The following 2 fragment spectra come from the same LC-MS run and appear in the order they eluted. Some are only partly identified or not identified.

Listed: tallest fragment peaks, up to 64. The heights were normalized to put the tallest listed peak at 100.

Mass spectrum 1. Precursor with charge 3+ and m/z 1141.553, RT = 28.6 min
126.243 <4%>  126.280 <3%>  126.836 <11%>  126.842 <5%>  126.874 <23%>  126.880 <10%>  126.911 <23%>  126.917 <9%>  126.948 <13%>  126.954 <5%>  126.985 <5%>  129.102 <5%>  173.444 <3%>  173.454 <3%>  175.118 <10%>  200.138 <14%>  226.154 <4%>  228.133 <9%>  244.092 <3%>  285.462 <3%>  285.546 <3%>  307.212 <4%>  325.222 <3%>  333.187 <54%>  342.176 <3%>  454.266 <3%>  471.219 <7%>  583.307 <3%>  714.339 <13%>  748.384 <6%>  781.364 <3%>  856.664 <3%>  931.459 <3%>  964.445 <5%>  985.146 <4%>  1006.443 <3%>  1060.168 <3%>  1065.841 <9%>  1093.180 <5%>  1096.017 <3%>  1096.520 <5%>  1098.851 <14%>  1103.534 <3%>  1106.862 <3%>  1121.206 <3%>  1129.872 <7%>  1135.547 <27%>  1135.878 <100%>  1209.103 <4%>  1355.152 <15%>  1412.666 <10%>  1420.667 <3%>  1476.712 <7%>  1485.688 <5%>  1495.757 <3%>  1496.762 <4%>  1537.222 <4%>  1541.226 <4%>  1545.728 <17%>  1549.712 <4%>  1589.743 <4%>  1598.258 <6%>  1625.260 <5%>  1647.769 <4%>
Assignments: 175.118 (y1), 1545.728 (y13), 1096.017 (y19^2), 1209.103 (y21^2), 1355.152 (y23^2), 1476.712 (y25^2), 1541.226 (y26^2), 1598.258 (y27^2), 1065.841 (y27^3), 1103.534 (y28^3), 228.133 (b2), 342.176 (b3), 471.219 (b4), 714.339 (b6), 1006.443 (b8), 1412.666 (b24^2), 1589.743 (y27-NH3^2), 200.138 (a2), 1135.547 (precursor-H2O^3), 1135.878 (precursor-NH3^3), 244.092 (int NE), 1096.520 (y19^2 iso1)
Hits:
- NLNEKDYELLCLDGTRKP(ox)VEEYANCHLAR | speculative
- NLNEKDYELLCLDGTRKPVEEYANCH(ox)LAR | speculative

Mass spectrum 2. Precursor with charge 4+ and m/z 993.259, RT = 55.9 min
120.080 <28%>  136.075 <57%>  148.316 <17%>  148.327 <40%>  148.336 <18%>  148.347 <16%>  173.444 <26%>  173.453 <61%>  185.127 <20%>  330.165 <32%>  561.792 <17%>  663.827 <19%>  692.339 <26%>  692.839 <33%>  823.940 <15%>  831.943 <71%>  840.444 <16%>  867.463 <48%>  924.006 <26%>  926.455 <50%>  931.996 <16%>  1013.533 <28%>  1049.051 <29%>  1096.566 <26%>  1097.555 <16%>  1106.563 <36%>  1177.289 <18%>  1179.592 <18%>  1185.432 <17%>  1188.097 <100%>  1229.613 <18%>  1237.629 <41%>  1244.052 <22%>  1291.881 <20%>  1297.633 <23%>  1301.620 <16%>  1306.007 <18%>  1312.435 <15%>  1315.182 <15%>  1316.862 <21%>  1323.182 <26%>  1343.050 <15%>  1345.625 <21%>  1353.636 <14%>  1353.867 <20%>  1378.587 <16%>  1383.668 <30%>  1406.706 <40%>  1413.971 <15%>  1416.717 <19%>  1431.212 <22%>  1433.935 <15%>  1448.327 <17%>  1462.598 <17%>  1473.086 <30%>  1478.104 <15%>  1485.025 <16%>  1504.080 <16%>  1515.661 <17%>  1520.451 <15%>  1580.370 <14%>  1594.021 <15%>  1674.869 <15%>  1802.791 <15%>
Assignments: none
Hits: no peptide assigned

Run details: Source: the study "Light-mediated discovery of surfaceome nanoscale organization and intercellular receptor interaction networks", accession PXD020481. Development of LUX-MS, a light-triggered singlet oxygen generator proximity-labelling method for mapping cell surface protein interactions. These runs are the in vitro calibration experiment: SOG-coupled human transferrin was illuminated or kept in the dark, with or without biocytin-hydrazide, to find the light-induced amino acid modifications and their capture by hydrazide. Conditions of this sample: organism: Homo sapiens; material: purified holo-transferrin coupled to thiorhodamine singlet oxygen generator; biocytin-hydrazide: none; method: nanoLC reversed phase C18, Orbitrap Fusion Lumos, data-dependent acquisition. Digest: trypsin. Frag. method: HCD.